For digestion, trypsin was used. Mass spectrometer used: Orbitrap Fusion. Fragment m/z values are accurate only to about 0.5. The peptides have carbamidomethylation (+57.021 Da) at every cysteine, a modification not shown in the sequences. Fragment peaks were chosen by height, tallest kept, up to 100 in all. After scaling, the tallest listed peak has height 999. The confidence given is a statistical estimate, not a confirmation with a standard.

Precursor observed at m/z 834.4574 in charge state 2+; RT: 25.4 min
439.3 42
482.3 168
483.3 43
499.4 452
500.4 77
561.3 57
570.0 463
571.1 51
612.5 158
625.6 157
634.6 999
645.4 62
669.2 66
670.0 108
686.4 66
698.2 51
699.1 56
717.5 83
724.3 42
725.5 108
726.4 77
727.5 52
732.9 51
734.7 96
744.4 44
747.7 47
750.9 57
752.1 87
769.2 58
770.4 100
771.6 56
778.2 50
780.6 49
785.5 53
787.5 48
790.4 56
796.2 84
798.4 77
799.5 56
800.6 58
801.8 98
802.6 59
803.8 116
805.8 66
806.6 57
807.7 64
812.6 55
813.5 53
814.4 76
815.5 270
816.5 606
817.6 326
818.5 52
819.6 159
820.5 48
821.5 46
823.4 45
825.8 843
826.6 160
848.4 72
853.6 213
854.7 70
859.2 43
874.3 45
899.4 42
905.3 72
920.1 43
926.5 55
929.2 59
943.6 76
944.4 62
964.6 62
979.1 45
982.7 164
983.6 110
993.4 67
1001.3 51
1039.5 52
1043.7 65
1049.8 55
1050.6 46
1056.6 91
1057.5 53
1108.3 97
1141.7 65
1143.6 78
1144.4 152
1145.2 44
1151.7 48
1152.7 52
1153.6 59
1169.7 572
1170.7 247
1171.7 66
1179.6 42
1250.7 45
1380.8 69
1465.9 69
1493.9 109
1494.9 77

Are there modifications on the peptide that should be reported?
No modifications to list.

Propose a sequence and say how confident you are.
LSAEEREQLLPNLR
Match confidence: 0.99

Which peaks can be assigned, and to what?
482.3 = y4-NH3; 483.3 = y4-NH3 M+1; 499.4 = y4; 500.4 = y4 M+1; 570.0 = y9²⁺; 612.5 = y5; 625.6 = y10-H2O²⁺ or b11-NH3²⁺; 634.6 = y10²⁺; 686.4 = b6; 725.5 = y6; 734.7 = y12²⁺; 787.5 = a7; 798.4 = b7-NH3; 815.5 = b7; 825.8 = precursor-H2O²⁺; 853.6 = y7; 854.7 = y7 M+1; 926.5 = b8-NH3; 943.6 = b8; 964.6 = y8-H2O; 982.7 = y8; 983.6 = y8 M+1; 1039.5 = b9-NH3; 1056.6 = b9; 1057.5 = b9 M+1; 1141.7 = a10; 1151.7 = b10-H2O; 1152.7 = b10-NH3; 1169.7 = b10; 1170.7 = b10 M+1; 1380.8 = b12; 1465.9 = a13; 1493.9 = b13; 1494.9 = b13 M+1

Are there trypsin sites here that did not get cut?
Number missed: 1, directly after R6.